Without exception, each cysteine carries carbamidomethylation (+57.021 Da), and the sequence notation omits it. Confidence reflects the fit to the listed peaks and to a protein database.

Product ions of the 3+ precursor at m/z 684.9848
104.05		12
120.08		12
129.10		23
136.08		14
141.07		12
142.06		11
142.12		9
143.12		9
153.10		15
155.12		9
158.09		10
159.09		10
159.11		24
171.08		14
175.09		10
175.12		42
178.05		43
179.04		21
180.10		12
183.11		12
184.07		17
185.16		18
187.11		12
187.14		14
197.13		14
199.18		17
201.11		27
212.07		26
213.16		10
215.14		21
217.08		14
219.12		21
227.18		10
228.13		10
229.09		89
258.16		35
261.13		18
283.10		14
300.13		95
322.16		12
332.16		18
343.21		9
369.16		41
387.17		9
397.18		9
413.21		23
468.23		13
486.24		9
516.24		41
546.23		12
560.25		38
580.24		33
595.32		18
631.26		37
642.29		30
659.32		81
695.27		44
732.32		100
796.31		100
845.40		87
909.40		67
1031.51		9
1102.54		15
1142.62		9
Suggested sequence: NNAIM(ox)VPMASVLTDEEM(ox)R
Confidence: 99%
Elemental formula: C83H141N23O31S3
Error: -0.0 ppm
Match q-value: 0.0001
From protein: C-type cytochrome (H16_A3451, Q0K652)
Protein positions: 94-111
Measured neutral mass: 2051.933 Da
Fragment ions:
104.05		12 [imm M]
120.08		12 [?]
129.10		23 [?]
136.08		14 [?]
141.07		12 [?]
142.06		11 [?]
142.12		9 [?]
143.12		9 [?]
153.10		15 [?]
155.12		9 [?]
158.09		10 [y1-NH3]
159.09		10 [?]
159.11		24 [internal-SV-CO]
171.08		14 [?]
175.09		10 [?]
175.12		42 [y1]
178.05		43 [?]
179.04		21 [?]
180.10		12 [?]
183.11		12 [?]
184.07		17 [?]
185.16		18 [internal-VL-CO]
187.11		12 [internal-SV]
187.14		14 [internal-LT-CO]
197.13		14 [internal-VP]
199.18		17 [?]
201.11		27 [?]
212.07		26 [b2-NH3]
213.16		10 [internal-VL]
215.14		21 [internal-LT]
217.08		14 [internal-TD]
219.12		21 [?]
227.18		10 [?]
228.13		10 [?]
229.09		89 [b2]
258.16		35 [y2-CH4SO]
261.13		18 [internal-IM(ox)]
283.10		14 [b3-NH3]
300.13		95 [b3]
322.16		12 [y2]
332.16		18 [internal-AIM(ox)]
343.21		9 [?]
369.16		41 [?]
387.17		9 [internal-PMAS]
397.18		9 [?]
413.21		23 [b4]
468.23		13 [?]
486.24		9 [internal-PMASV]
516.24		41 [y4-CH4SO]
546.23		12 [?]
560.25		38 [b5]
580.24		33 [y4]
595.32		18 [b6-CH4SO]
631.26		37 [?]
642.29		30 [b6-NH3]
659.32		81 [b6]
695.27		44 [y5]
732.32		100 [y6-CH4SO]
796.31		100 [y6]
845.40		87 [y7-CH4SO]
909.40		67 [y7]
1031.51		9 [y9-CH4SO]
1102.54		15 [y10-CH4SO]
1142.62		9 [?]

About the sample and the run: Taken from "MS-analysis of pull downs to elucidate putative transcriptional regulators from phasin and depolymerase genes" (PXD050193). Organism: Cupriavidus necator H16. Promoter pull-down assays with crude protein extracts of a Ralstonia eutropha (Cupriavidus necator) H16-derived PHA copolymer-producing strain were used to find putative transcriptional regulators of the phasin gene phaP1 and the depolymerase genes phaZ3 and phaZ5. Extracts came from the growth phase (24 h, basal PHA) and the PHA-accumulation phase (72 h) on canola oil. Biotinylated promoter DNA on streptavidin magnetic beads pulled down proteins from French-press lysates. Eluates were separated by SDS-PAGE, then in-gel reduced, alkylated and trypsin-digested, and desalted on C18 StageTips. Analysis used a 50 cm C18 nanoLC column on a Q Exactive HF, DDA top10 HCD. Sample details: strain: Re2058/pCB113 (derived from H16); material: promoter pull-down eluate from crude protein extract; medium: mineral salts medium with canola oil and urea; treatment: promoter DNA pull-down. Proteins were digested with trypsin. What were the spectra measured on? Q Exactive HF. The software merged each recognised isotope cluster into one peak at charge 1.